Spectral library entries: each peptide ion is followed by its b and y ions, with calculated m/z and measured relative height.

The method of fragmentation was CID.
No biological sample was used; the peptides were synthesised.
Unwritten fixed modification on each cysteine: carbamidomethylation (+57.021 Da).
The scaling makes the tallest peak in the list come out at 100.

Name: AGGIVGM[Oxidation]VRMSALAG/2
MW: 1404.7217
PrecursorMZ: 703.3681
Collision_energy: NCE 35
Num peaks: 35
260.16 1 y3+
299.17 3 b4+
331.20 1 y4+
353.19 1 y7++
398.24 4 b5+
418.23 2 y5+
429.24 1 b9++
455.26 1 b6+
476.24 1 y9++
494.76 1 b10++
538.27 3 b11++
549.27 2 y6+
554.29 1 y11++
573.79 28 b12++
602.30 6 b7+
610.83 2 y12++
630.33 65 b13++
639.34 2 y13++
665.85 100 b14++
667.85 3 y14++
701.37 1 b8+
705.37 1 y7+
804.44 3 y8+
857.47 5 b9+
951.48 2 y9+
988.51 3 b10+
1008.50 14 y10+
1075.54 5 b11+
1107.56 9 y11+
1146.58 9 b12+
1220.65 1 y12+
1259.66 1 b13+
1277.67 1 y13+
1330.70 1 b14+
1334.69 1 y14+

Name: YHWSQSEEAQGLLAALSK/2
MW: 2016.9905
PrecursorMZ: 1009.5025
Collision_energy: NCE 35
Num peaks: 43
301.13 16 b2+
347.23 7 y3+
418.27 15 y4+
486.30 1 y10++
487.21 33 b3+
489.30 19 y5+
559.73 1 b9++
574.24 8 b4+
602.39 15 y6+
615.34 1 y12++
652.27 2 b11++
702.30 15 b5+
715.47 5 y7+
722.89 2 y14++
765.35 1 b13++
766.40 2 y15++
772.49 40 y8+
789.33 7 b6+
800.87 7 b14++
836.39 10 b15++
859.44 32 y16++
892.93 6 b16++
900.55 28 y9+
918.37 19 b7+
927.97 24 y17++
936.45 7 b17++
971.59 45 y10+
1047.42 24 b8+
1100.63 33 y11+
1118.45 24 b9+
1229.67 22 y12+
1246.51 34 b10+
1303.53 6 b11+
1316.71 61 y13+
1416.62 29 b12+
1444.76 21 y14+
1529.70 32 b13+
1531.80 78 y15+
1600.74 28 b14+
1671.78 19 b15+
1717.88 100 y16+
1784.86 17 b16+
1871.89 1 b17+

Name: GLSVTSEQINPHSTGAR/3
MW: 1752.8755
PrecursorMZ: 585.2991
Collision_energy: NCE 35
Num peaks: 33
171.11 1 b2+
175.12 1 y1+
246.13 1 y5++
246.16 1 y2+
258.14 3 b3+
303.18 1 y3+
314.66 8 y6++
357.21 4 b4+
363.19 9 y7++
404.23 1 y4+
420.21 18 y8++
458.26 5 b5+
476.75 9 y9++
491.26 2 y5+
540.78 10 y10++
545.29 2 b6+
605.30 11 y11++
628.32 1 y6+
632.32 1 b12++
648.82 42 y12++
674.34 1 b7+
699.34 100 y13++
725.37 2 y7+
726.36 2 b14++
748.88 19 y14++
792.39 59 y15++
802.39 2 b8+
839.41 1 y8+
915.48 8 b9+
952.50 1 y9+
1029.52 1 b10+
1080.55 1 y10+
1126.57 1 b11+

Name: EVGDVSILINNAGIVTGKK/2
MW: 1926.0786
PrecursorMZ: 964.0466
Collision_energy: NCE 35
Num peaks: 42
275.21 1 y2+
286.14 1 b3+
332.23 6 y3+
401.17 6 b4+
433.28 13 y4+
444.27 1 y9++
500.24 9 b5+
501.29 4 y10++
532.35 15 y5+
587.27 4 b6+
614.37 4 y12++
645.43 6 y6+
670.92 3 y13++
700.35 11 b7+
702.45 20 y7+
714.43 18 y14++
763.97 43 y15++
773.49 16 y8+
813.44 11 b8+
821.48 13 y16++
849.99 46 y17++
887.53 22 y9+
890.99 5 b18++
899.53 32 y18++
926.52 12 b9+
1001.57 90 y10+
1040.56 3 b10+
1114.66 79 y11+
1154.61 7 b11+
1225.64 6 b12+
1227.74 100 y12+
1282.66 7 b13+
1340.83 19 y13+
1395.75 5 b14+
1427.86 27 y14+
1494.82 2 b15+
1526.93 6 y15+
1595.86 3 b16+
1641.95 3 y16+
1652.89 1 b17+
1698.97 2 y17+
1780.98 2 b18+

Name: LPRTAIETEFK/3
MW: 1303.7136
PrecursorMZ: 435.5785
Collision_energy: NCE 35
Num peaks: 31
147.11 3 y1+
184.13 1 b3++
211.14 1 b2+
234.65 1 b4++
262.64 5 y4++
270.17 8 b5++
294.18 28 y2+
326.71 16 b6++
327.16 9 y5++
367.25 2 b3+
383.70 11 y6++
391.23 29 b7++
419.22 2 y7++
423.22 13 y3+
441.76 1 b8++
468.29 1 b4+
469.75 1 y8++
506.28 9 b9++
524.27 34 y4+
539.33 41 b5+
547.80 11 y9++
579.81 3 b10++
596.32 100 y10++
652.41 15 b6+
653.31 52 y5+
766.40 4 y6+
781.46 3 b7+
837.44 1 y7+
882.50 1 b8+
938.48 1 y8+
1011.55 1 b9+

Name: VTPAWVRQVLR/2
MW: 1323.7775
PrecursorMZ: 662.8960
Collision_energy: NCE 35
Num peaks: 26
201.12 2 b2+
288.20 4 y2+
298.18 1 b3+
336.22 1 y5++
369.21 1 b4+
385.75 1 y6++
387.27 4 y3+
469.76 2 b8++
478.79 5 y7++
514.31 2 y8++
515.33 17 y4+
519.30 10 b9++
555.29 7 b5+
562.84 75 y9++
613.36 8 y10++
654.36 100 b6+
671.43 7 y5+
770.50 4 y6+
810.46 7 b7+
938.52 5 b8+
956.58 2 y7+
1027.62 3 y8+
1037.59 7 b9+
1124.67 7 y9+
1150.67 49 b10+
1225.72 1 y10+

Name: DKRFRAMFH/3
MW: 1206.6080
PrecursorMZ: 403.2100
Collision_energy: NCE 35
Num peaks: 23
152.08 1 y2++
156.08 89 y1+
200.62 3 b3++
244.13 3 b2+
253.12 4 y4++
274.15 5 b4++
303.15 10 y2+
331.17 10 y5++
352.20 20 b5++
404.70 4 y6++
434.19 10 y3+
453.24 35 b7++
482.75 26 y7++
505.22 38 y4+
526.78 100 b8++
546.80 7 y8++
547.30 8 b4+
661.32 2 y5+
703.40 1 b5+
774.44 1 b6+
808.39 1 y6+
905.48 1 b7+
1092.59 1 y8+

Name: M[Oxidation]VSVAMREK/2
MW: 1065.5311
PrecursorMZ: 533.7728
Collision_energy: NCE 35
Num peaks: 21
247.11 25 b2+
276.16 2 y2+
282.15 1 y4++
317.67 2 y5++
334.14 11 b3+
367.20 1 y6++
396.20 1 b7++
410.72 21 y7++
432.26 12 y3+
433.21 3 b4+
460.26 6 y8++
460.72 6 b8++
504.25 5 b5+
563.30 22 y4+
634.33 66 y5+
635.29 18 b6+
733.40 34 y6+
791.39 5 b7+
820.43 100 y7+
919.50 4 y8+
920.43 12 b8+